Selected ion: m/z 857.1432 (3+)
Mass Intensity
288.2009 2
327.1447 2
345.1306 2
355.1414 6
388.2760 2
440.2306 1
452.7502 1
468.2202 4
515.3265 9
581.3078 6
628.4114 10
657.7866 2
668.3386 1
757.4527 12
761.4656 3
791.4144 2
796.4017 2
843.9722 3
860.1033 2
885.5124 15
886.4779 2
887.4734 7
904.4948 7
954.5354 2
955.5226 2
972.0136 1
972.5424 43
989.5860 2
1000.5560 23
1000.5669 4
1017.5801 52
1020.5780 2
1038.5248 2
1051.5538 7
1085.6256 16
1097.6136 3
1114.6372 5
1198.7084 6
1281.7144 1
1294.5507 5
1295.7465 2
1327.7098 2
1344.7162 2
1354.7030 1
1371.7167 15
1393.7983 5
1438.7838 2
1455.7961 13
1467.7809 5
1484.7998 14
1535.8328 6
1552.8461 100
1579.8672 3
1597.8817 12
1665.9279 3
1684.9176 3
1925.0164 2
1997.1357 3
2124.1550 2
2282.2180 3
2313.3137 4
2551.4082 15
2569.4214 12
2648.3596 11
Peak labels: 288.2009 is y(2) +LR; 515.3265 is y(4) +QV; 628.4114 is y(5) +L; 757.4527 is y(6) +E; 885.5124 is y(7) +Q; 972.5424 is y(8) +S; 1085.6256 is y(9) +I; 1198.7084 is y(10) +I; 1455.7961 is y(12) +PC[Carbamidomethyl]; 1552.8461 is y(13) +P; 1665.9279 is y(14) +L; 2313.3137 is y(20); 791.4144 is b(7); 904.4948 is b(8) +L; 452.7502 is b(8)^2; 1017.5801 is b(9) +L; 1114.6372 is b(10) +P; 1371.7167 is b(12) +PC[Carbamidomethyl]; 1484.7998 is b(13) +I; 1597.8817 is b(14) +I; 1684.9176 is b(15) +S; 2282.2180 is b(20); 954.5354 is y(8)-H2O; 955.5226 is y(8)-NH3; 1535.8328 is y(13)-NH3; 886.4779 is b(8)-H2O; 887.4734 is b(8)-NH3; 1000.5560 is b(9)-NH3; 1097.6136 is b(10)-NH3; 1467.7809 is b(13)-NH3; 1579.8672 is b(14)-H2O; 989.5860 is a(9); 2569.4214 is precursor; 355.1414 is internal PPC[Carbamidomethyl]; 581.3078 is internal PPC[Carbamidomethyl]II; 668.3386 is internal PPC[Carbamidomethyl]IIS
Likeliest peptide: QQLNIHGLLPPC[Carbamidomethyl]IISQELQVLR
Probability correct: 99%
Other contenders: none close
Monoisotopic mass: 2568.4210 Da
Precursor error: -5.1 ppm
Bond coverage: 13 of 21
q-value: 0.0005
From protein: NADP-dependent malic enzyme (Me1, P06801)
Taxon: Mus musculus
Observed mass: 2568.408 Da
Order not shown by the fragments: L3-G7, P11-C12, Q19-V20, L21-R22

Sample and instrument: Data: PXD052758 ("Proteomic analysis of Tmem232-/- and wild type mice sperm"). Species of origin: Mus musculus. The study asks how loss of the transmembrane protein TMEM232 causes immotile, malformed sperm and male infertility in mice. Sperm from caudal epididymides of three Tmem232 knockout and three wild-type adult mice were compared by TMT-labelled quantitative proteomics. The protease here was trypsin. MS/MS acquired on timsTOF Pro. Where isotope peaks gave a fragment's charge, it was converted to its singly charged m/z.